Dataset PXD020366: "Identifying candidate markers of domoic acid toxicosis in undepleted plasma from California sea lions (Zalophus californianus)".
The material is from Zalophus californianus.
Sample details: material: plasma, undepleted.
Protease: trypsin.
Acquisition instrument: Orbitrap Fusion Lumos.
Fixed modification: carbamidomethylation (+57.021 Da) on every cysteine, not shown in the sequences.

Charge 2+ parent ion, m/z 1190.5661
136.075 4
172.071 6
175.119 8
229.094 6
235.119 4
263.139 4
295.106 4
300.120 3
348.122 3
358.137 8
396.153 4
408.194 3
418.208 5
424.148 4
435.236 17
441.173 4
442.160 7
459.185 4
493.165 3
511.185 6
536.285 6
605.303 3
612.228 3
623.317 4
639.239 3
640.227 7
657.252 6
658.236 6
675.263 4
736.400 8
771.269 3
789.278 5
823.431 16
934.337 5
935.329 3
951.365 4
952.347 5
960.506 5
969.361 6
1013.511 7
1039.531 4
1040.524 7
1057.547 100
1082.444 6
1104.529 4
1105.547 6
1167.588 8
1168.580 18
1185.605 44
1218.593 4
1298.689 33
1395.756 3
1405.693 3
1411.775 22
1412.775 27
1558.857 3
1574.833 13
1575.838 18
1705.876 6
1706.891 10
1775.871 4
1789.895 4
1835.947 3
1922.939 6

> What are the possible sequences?
NGGETSEMYLIQPHSSLTPYR (near certain)

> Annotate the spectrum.
175.119: y1; 435.236: y3; 536.285: y4; 736.400: y6; 823.431: y7; 1057.547: y9; 1185.605: y10; 1298.689: y11; 1411.775: y12; 1574.833: y13; 1705.876: y14; 172.071: b2; 229.094: b3; 358.137: b4; 459.185: b5; 675.263: b7; 969.361: b9; 1082.444: b10; 418.208: y3-17; 1039.531: y9-18; 1040.524: y9-17; 1167.588: y10-18; 1168.580: y10-17; 441.173: b5-18; 442.160: b5-17; 657.252: b7-18; 658.236: b7-17; 789.278: b8-17; 951.365: b9-18; 952.347: b9-17; 235.119: PH internal; 348.122: SEM internal; 408.194: MYL internal; 511.185: SEMY internal; 623.317: PHSSLT internal; 136.075: imm(Y); 1412.775: y12 isotope; 1575.838: y13 isotope; 1706.891: y14 isotope

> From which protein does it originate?
Fibrinogen beta chain (FGB, A0A6J2DE39), residues 240 to 260.